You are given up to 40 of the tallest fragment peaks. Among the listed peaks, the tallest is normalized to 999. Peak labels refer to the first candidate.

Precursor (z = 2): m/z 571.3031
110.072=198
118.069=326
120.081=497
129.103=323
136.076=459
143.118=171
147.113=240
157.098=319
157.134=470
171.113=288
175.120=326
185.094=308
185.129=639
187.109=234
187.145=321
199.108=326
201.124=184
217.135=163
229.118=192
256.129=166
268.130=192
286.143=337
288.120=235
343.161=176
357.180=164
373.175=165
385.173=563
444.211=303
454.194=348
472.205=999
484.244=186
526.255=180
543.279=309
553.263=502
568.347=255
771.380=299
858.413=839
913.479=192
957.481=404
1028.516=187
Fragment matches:
175.120 y(1)
771.380 y(6)
858.413 y(7)
957.481 y(8)
1028.516 y(9)
185.129 b(2)
157.134 a(2)
120.081 immonium F
Putative peptide: LAVSSSFFQR (confidence 0.99)
PTMs: none | Formula: C52H80N14O15 | Theoretical neutral mass: 1140.5928 Da | Mass error: -1.0 ppm | Bonds covered: 5 of 9 | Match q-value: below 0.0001

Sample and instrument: Protease: trypsin. The experiment used HCD for fragmentation.